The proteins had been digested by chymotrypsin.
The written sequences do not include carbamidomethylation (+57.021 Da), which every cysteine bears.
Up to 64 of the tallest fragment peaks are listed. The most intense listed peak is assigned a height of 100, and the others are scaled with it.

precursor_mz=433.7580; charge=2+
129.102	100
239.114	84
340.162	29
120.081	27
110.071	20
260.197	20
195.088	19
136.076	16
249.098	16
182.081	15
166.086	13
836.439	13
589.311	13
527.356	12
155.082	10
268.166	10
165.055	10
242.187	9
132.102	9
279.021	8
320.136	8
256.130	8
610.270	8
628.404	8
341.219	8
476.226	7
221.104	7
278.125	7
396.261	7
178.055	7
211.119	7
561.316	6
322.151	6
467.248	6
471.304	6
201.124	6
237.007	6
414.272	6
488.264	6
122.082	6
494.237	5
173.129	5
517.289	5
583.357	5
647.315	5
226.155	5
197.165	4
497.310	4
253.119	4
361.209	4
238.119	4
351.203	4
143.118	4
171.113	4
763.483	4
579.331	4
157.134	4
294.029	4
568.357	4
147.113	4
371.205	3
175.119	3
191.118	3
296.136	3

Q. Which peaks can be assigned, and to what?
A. 132.102: y1 +L, 260.197: y2 +K, 527.356: y5 +PGL, 628.404: y6 +T, 239.114: b2 +TH, 340.162: b3 +T, 494.237: b5 +PG, 242.187: y2-H2O, 221.104: b2-H2O, 322.151: b3-H2O, 476.226: b5-H2O, 589.311: b6-H2O, 211.119: a2, 238.119: int TPG-H2O, 256.130: int TPG, 268.166: int PGL, 396.261: int PGLK, 110.071: imm H

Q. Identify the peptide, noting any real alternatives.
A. THTPGLKL
Probability correct: 0.99
Could also be: nothing close

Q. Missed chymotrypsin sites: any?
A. No cut occurred after L6, so the count is 1.

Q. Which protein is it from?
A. 2-oxoisovalerate dehydrogenase subunit beta, mitochondrial (bckd-1b, Q93619), residues 179 to 186.

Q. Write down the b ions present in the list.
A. b2, b3 and b5.